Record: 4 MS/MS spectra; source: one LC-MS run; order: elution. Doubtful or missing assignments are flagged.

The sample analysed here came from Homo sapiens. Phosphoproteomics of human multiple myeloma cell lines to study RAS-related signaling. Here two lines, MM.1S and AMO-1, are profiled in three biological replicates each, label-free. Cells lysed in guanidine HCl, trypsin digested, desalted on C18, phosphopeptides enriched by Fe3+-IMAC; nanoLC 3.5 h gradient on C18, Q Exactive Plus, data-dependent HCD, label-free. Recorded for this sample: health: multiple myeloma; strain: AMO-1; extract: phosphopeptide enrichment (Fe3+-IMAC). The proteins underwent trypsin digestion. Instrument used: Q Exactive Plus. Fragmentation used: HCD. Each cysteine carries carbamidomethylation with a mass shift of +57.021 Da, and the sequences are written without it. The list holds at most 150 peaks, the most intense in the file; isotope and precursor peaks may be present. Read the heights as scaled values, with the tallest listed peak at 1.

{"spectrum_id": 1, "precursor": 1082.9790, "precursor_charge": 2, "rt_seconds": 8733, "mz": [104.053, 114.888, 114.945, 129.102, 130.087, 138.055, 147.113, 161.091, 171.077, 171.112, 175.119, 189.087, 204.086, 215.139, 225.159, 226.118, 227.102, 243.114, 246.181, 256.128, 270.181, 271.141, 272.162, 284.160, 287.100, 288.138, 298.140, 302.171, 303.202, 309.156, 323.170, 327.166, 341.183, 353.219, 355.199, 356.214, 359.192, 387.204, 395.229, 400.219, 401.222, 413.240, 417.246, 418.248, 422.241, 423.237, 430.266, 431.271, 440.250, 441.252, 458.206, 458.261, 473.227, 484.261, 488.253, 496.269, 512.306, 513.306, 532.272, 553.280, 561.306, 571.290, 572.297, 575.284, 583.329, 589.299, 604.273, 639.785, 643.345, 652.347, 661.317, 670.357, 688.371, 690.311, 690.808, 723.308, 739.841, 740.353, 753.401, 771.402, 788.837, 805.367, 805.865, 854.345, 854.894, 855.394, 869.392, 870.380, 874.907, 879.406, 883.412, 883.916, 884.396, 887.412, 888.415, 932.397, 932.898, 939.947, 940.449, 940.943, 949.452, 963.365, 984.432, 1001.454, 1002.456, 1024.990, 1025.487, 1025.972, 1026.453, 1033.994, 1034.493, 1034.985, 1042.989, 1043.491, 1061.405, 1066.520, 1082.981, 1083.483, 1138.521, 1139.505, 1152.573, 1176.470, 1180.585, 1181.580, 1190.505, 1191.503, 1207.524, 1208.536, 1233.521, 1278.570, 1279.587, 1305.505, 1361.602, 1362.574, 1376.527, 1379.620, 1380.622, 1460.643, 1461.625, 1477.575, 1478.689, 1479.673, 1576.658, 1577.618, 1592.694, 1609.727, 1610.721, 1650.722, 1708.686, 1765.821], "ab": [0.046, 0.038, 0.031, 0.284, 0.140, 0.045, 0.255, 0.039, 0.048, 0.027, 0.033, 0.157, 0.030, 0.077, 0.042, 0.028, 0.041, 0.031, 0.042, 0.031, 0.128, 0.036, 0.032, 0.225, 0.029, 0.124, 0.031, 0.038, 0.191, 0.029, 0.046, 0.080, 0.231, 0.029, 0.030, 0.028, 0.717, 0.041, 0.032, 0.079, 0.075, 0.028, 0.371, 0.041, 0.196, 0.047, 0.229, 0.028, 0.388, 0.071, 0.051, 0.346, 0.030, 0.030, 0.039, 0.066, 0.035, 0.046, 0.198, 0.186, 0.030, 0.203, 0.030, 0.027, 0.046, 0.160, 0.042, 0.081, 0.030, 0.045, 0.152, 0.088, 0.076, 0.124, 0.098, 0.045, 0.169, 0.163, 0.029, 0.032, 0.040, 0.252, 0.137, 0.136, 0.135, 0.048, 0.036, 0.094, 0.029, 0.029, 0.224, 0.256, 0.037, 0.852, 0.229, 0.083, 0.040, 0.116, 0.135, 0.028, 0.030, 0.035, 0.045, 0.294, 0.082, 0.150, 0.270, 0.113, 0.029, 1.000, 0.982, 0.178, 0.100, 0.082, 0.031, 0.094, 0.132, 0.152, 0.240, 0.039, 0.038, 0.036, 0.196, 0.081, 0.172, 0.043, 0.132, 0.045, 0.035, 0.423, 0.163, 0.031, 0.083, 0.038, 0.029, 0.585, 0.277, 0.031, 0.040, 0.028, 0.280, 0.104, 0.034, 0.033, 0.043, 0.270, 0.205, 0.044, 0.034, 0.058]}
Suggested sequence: STIGVMVTAS(+79.97)HNPEEDNGVK
Probability: 0.95
Formula: C86H142N25O36PS; Backbone bonds with an ion: 16 of 19; Measured neutral mass: 2163.943 Da
Marked peaks: imm(M) (104.05) | y_1-H2O+ (129.10) | y_1-NH3+ (130.09) | y_1+ (147.11) | a_2+ (161.09) | b_2-H2O+ (171.08) | internal IG (171.11) | b_2+ (189.09) | internal TI (215.14) | internal PE (227.10) | y_2+ (246.18) | internal IGV (270.18) | internal NGV (271.14) | internal TIG (272.16) | b_3-H2O+ (284.16) | internal DNG (287.10) | internal GVM (288.14) | b_3+ (302.17) | y_3+ (303.20) | b_4-H2O+ (341.18) | b_4+ (359.19) | internal GVMV (387.20) | y_4-NH3+ (400.22) | internal IGVM (401.22) | y_4+ (417.25) | y_4+ iso1 (418.25) | a_5+ (430.27) | a_5+ iso1 (431.27) | b_5-H2O+ (440.25) | b_5-H2O+ iso1 (441.25) | b_5+ (458.26) | y_5+ (532.27) | a_6+ (561.31) | b_6-H2O+ (571.29) | b_6-H2O+ iso1 (572.30) | b_6+ (589.30) | y_11-H3PO4++ (604.27) | b_12++ (639.79) | y_6+ (661.32) | b_7-H2O+ (670.36) | b_7+ (688.37) | y_13-H3PO4++ (690.31) | y_13-H3PO4++ iso1 (690.81) | y_14-H3PO4++ (739.84) | b_8-H2O+ (771.40) | y_14++ (788.84) | y_15-H3PO4++ (805.37) | y_15-H3PO4++ iso1 (805.87) | y_16-H3PO4++ (854.89) | y_16-H3PO4++ iso1 (855.39) | y_8-H2O+ (869.39) | y_8-NH3+ (870.38) | y_17-H3PO4++ (883.41) | y_17-H3PO4++ iso1 (883.92) | y_8+ (887.41) | y_8+ iso1 (888.42) | y_17++ (932.40) | y_17++ iso1 (932.90) | y_18-H3PO4++ (939.95) | y_18-H3PO4++ iso1 (940.45) | y_18-H3PO4++ iso2 (940.94) | y_9-NH3+ (984.43) | y_9+ (1001.45) | y_9+ iso1 (1002.46) | p-H3PO4++ (1033.99) | p-H3PO4++ iso1 (1034.49) | p++ (1082.98) | p++ iso1 (1083.48) | y_10+ (1138.52) | b_12-H3PO4+ (1180.59) | b_12-H3PO4+ iso1 (1181.58) | y_11-H3PO4+ (1207.52) | y_11-H3PO4+ iso1 (1208.54) | b_12+ (1278.57) | y_11+ (1305.51) | y_13-H3PO4+ (1379.62) | y_13-H3PO4+ iso1 (1380.62) | y_14-H3PO4+ (1478.69) | y_14+ (1576.66) | y_15-H3PO4+ (1609.73) | y_15-H3PO4+ iso1 (1610.72) | y_17-H3PO4+ (1765.82)

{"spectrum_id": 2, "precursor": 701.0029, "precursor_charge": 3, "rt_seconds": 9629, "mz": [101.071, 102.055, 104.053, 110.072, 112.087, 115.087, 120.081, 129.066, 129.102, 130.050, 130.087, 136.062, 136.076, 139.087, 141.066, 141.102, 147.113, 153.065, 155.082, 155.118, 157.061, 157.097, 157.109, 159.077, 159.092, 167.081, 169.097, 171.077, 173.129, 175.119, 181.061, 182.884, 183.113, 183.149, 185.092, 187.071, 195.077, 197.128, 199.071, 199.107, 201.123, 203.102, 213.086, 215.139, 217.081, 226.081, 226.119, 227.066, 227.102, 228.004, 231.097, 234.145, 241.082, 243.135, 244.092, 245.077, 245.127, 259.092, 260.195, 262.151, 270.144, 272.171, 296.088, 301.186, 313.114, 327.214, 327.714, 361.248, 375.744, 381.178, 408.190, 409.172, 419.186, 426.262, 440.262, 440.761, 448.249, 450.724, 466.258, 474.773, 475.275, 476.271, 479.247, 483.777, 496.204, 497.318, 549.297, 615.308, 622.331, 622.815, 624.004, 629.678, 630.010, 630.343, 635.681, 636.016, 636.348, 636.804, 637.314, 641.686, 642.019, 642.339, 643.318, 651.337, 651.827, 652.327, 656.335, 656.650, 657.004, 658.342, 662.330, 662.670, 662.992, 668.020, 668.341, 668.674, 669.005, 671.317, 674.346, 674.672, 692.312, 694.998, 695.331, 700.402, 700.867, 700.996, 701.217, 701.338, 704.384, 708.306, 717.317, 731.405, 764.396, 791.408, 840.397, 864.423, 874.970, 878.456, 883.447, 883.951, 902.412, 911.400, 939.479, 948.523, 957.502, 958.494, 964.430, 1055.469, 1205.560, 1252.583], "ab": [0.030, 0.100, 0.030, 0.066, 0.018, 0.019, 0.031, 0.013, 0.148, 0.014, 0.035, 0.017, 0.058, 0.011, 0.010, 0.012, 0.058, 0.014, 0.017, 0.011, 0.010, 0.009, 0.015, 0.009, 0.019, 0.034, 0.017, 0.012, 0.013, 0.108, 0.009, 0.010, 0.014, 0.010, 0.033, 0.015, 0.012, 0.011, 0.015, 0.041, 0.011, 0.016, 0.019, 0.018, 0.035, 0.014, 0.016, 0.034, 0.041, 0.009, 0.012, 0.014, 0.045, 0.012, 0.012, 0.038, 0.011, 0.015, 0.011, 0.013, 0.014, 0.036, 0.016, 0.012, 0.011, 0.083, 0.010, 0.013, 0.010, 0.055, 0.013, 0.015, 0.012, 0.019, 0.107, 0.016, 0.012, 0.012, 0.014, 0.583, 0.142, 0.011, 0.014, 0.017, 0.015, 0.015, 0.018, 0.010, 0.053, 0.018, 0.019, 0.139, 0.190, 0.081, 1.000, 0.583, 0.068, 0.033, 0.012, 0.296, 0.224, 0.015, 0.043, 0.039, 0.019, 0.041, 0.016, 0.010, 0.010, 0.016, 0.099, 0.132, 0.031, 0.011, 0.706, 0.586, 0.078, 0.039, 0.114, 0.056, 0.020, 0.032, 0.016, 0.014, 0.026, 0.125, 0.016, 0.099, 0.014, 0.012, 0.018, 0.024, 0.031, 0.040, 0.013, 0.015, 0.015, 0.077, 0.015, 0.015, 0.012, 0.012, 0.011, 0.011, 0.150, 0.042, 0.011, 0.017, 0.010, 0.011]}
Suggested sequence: RLGGLRPES(+79.97)PES(+79.97)LTSVSR
Probability: 0.98
Formula: C81H143N27O34P2; Backbone bonds with an ion: 10 of 17; Measured neutral mass: 2099.987 Da
Marked peaks: imm(E) (102.06) | imm(R-NH3) (112.09) | y_1-H2O+ (157.11) | y_1+ (175.12) | y_2-NH3+ (245.13) | y_2+ (262.15) | b_3+ (327.21) | b_7++ (375.74) | b_8++ (440.26) | b_8++ iso1 (440.76) | y_4+ (448.25) | b_9-H3PO4++ (474.77) | b_9-H3PO4++ iso1 (475.28) | y_9-H3PO4++ (479.25) | b_5+ (497.32) | y_5+ (549.30) | b_11++ (636.80) | p-H3PO4+++ (668.34) | p-H3PO4+++ iso1 (668.67) | p-H3PO4+++ iso2 (669.01) | b_12-H3PO4++ (671.32) | p-H2O+++ (695.00) | p-H2O+++ iso1 (695.33) | p+++ (701.00) | y_7-H3PO4+ (731.41) | b_9-H3PO4+ (948.52) | y_9-H3PO4+ (957.50) | y_17-NH3++ (964.43) | y_9+ (1055.47)

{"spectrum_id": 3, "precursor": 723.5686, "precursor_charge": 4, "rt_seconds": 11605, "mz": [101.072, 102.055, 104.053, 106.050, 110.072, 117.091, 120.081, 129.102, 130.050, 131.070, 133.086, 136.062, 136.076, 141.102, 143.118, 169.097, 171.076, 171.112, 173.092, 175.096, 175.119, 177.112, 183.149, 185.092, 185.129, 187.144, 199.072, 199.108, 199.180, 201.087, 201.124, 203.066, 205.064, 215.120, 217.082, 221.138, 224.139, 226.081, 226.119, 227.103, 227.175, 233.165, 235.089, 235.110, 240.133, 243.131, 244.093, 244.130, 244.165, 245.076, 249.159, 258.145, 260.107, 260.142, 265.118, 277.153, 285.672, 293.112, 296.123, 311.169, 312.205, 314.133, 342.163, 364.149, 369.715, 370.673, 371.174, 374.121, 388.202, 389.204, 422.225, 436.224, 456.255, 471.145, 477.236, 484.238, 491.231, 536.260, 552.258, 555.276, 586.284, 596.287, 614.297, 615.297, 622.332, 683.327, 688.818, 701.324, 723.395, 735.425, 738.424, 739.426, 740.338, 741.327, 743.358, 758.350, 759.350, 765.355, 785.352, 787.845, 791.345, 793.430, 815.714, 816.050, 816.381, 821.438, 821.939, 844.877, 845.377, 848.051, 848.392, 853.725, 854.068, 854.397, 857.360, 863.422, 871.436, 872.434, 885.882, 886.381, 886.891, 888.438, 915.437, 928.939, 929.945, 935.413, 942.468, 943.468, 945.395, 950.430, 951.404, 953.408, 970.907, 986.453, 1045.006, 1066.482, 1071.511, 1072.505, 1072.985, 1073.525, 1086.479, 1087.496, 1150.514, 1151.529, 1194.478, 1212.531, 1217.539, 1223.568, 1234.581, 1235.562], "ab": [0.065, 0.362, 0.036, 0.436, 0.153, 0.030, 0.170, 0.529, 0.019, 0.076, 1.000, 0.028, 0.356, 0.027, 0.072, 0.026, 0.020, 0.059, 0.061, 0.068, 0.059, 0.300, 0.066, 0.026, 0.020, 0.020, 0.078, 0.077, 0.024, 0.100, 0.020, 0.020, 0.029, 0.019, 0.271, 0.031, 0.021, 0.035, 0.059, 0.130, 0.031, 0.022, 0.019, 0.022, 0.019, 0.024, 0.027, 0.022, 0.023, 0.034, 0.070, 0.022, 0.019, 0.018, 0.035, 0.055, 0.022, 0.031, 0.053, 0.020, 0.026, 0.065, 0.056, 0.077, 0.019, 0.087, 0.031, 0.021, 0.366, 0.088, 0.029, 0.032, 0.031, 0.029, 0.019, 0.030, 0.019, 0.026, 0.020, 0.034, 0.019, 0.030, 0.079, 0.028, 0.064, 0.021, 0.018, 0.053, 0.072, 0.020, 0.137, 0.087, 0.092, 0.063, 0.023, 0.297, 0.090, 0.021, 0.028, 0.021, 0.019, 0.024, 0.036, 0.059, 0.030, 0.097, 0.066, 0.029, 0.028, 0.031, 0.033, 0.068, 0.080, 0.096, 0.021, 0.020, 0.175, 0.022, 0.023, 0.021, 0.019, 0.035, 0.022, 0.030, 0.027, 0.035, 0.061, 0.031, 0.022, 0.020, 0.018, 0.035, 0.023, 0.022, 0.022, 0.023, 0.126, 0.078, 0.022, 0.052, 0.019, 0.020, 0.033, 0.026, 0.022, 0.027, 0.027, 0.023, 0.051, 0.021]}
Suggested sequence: KMGAPESGLAEYLFDKHTLGDS(+79.97)DNES
Probability: 0.70
Alternative assignments: KMGAPESGLAEYLFDKHT(+79.97)LGDSDNES (0.10); KMGAPESGLAEYLFDKHTLGDSDNES(+79.97) (0.05)
Measured neutral mass: 2890.245 Da
Marked peaks under the best match: imm(E) (102.06) | imm(M) (104.05) | y_1+ (106.05) | imm(H) (110.07) | imm(F) (120.08) | imm(Y) (136.08) | y_2-H2O+ (217.08) | internal GAP (226.12) | y_2+ (235.09) | internal SGL-H2O (240.13) | b_5++ (243.13) | internal SGL (258.15) | internal MGA (260.11) | b_2+ (260.14) | internal PES-H2O (296.12) | internal PES (314.13) | b_7-H2O++ (342.16) | internal AEY (364.15) | b_8-H2O++ (370.67) | b_8-H2O++ iso1 (371.17) | b_4+ (388.20) | b_4+ iso1 (389.20) | b_9++ (436.22) | internal LAEY (477.24) | internal PESGL (484.24) | b_11++ (536.26) | internal PESGLA (555.28) | b_6-H2O+ (596.29) | b_6+ (614.30) | b_6+ iso1 (615.30) | b_7-H2O+ (683.33) | b_7+ (701.32) | b_8-H2O+ (740.34) | b_8-NH3+ (741.33) | b_8+ (758.35) | b_8+ iso1 (759.35) | b_9+ (871.44) | b_9+ iso1 (872.43) | b_17-H2O++ (928.94) | b_10+ (942.47) | b_10+ iso1 (943.47) | b_19++ (1045.01) | b_11+ (1071.51) | b_11+ iso1 (1072.51) | b_20++ (1073.53) | b_12-NH3+ (1217.54) | b_12+ (1234.58)

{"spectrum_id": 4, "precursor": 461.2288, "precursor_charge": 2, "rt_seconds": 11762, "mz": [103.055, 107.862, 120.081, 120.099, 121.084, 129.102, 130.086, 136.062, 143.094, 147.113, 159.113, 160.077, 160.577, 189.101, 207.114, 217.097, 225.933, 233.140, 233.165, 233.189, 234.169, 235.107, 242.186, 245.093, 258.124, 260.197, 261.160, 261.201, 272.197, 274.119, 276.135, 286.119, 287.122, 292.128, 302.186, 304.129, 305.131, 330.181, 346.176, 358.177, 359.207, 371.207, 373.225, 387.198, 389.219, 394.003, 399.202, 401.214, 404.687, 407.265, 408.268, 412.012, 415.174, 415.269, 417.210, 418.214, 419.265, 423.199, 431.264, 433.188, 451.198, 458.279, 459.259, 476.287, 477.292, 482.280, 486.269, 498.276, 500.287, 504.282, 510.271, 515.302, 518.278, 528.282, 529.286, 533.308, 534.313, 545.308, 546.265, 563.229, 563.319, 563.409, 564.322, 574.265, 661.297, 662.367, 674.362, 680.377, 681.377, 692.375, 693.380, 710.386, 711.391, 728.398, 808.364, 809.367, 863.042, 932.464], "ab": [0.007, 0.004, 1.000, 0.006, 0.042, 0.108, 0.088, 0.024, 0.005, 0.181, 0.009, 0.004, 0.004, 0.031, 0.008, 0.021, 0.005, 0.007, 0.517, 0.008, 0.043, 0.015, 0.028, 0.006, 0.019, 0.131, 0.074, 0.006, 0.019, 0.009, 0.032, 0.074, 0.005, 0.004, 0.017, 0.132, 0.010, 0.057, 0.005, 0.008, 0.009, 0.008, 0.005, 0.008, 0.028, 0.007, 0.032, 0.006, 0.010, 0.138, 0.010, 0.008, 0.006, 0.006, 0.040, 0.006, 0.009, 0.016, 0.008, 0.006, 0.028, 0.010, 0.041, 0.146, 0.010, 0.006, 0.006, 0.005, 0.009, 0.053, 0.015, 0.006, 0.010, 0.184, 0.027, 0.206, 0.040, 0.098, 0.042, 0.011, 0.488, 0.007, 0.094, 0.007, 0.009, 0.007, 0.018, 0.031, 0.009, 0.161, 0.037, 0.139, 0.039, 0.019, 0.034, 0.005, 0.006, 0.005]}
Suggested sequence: LFSS(+79.97)FLK
Probability: 0.75
Alternative assignments: LFS(+79.97)SFLK (0.20)
Measured neutral mass: 920.443 Da
Marked peaks under the best match: imm(F) (120.08) | imm(F) iso1 (121.08) | y_1-H2O+ (129.10) | y_1-NH3+ (130.09) | y_1+ (147.11) | internal FS-CO (207.11) | internal FS-H2O (217.10) | a_2+ (233.17) | a_2+ iso1 (234.17) | internal FS (235.11) | y_2-H2O+ (242.19) | y_2+ (260.20) | b_2+ (261.16) | y_2+ iso1 (261.20) | b_3-H2O+ (330.18) | y_6++ (404.69) | y_3+ (407.27) | y_3+ iso1 (408.27) | b_4-H3PO4+ (417.21) | b_4-H3PO4+ iso1 (418.21) | y_4-H3PO4+ (476.29) | y_4-H3PO4+ iso1 (477.29) | y_5-H3PO4+ (563.32) | y_5-H3PO4+ iso1 (564.32) | y_4+ (574.27) | y_5+ (661.30) | y_6-H3PO4+ (710.39) | y_6-H3PO4+ iso1 (711.39) | y_6+ (808.36) | y_6+ iso1 (809.37)